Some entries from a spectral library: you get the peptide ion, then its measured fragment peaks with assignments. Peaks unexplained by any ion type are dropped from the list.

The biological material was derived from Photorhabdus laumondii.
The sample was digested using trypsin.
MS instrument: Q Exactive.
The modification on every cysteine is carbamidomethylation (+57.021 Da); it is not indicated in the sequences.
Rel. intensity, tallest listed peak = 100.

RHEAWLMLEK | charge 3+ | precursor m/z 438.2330
102.0556 : 27 (immonium E)
104.0535 : 18 (immonium M)
110.0717 : 7 (immonium H)
129.1026 : 27 (y_1-H2O)
130.0865 : 22 (y_1-NH3)
147.1131 : 35 (y_1)
147.5877 : 15 (b_2 2+)
159.0919 : 100 (immonium W)
201.0875 : 5 (int(EA))
203.1033 : 6 (b_3-H2O 2+)
212.1088 : 47 (b_3 2+)
215.1392 : 5 (int(LE-CO))
217.1372 : 21 (int(LM-CO))
243.1345 : 6 (int(LE))
245.1323 : 25 (int(LM))
247.6274 : 38 (b_4 2+)
258.1455 : 26 (y_2-H2O)
272.1753 : 5 (int(WL-CO))
276.1558 : 32 (y_2)
294.1674 : 29 (b_2)
300.1739 : 7 (int(WL))
340.6674 : 30 (b_5 2+)
358.2155 : 6 (int(LML))
374.1751 : 5 (int(MLE))
389.2394 : 33 (y_3)
397.2099 : 20 (b_6 2+)
423.2108 : 31 (b_3)
431.2100 : 5 (int(WLM))
466.2530 : 14 (a_4)
494.2478 : 77 (b_4)
501.2626 : 11 (y_8-H2O 2+)
520.2813 : 57 (y_4)
633.3647 : 39 (y_5)
652.3359 : 14 (a_5)
680.3268 : 49 (b_5)
765.4154 : 6 (a_6)
793.4125 : 18 (b_6)
819.4452 : 15 (y_6)
924.4467 : 11 (b_7)
How sure: 0.99

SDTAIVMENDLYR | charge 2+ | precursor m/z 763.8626
136.0760 : 7 (immonium Y)
145.0974 : 3 (int(TA-CO))
155.0817 : 3 (int(TA-H2O))
157.1339 : 3 (int(AI-CO))
173.0924 : 8 (int(TA))
175.0719 : 3 (a_2)
175.1191 : 12 (y_1)
185.1289 : 3 (int(AI))
185.1648 : 3 (int(IV-CO))
203.0664 : 10 (b_2)
213.1602 : 2 (int(IV))
268.1651 : 2 (int(TAI-H2O))
270.1086 : 3 (int(DTA-H2O))
276.1202 : 2 (a_3)
286.1035 : 35 (b_3-H2O)
286.1750 : 7 (int(TAI))
288.1189 : 2 (int(DTA))
304.1139 : 27 (b_3)
338.1834 : 6 (y_2)
347.1560 : 4 (a_4)
357.1407 : 54 (b_4-H2O)
375.1514 : 49 (b_4)
385.2446 : 2 (int(TAIV))
401.2019 : 3 (int(DTAI))
451.2662 : 12 (y_3)
460.2404 : 7 (a_5)
470.2259 : 8 (b_5-H2O)
488.2356 : 18 (b_5)
566.2931 : 4 (y_4)
569.2964 : 4 (b_6-H2O)
587.3025 : 6 (b_6)
680.3370 : 15 (y_5)
791.3672 : 2 (y_6-H2O)
809.3792 : 26 (y_6)
923.3970 : 2 (y_7-NH3)
940.4201 : 73 (y_7)
1021.4827 : 2 (y_8-H2O)
1039.4889 : 100 (y_8)
1152.5730 : 30 (y_9)
1223.6121 : 9 (y_10)
How sure: 0.99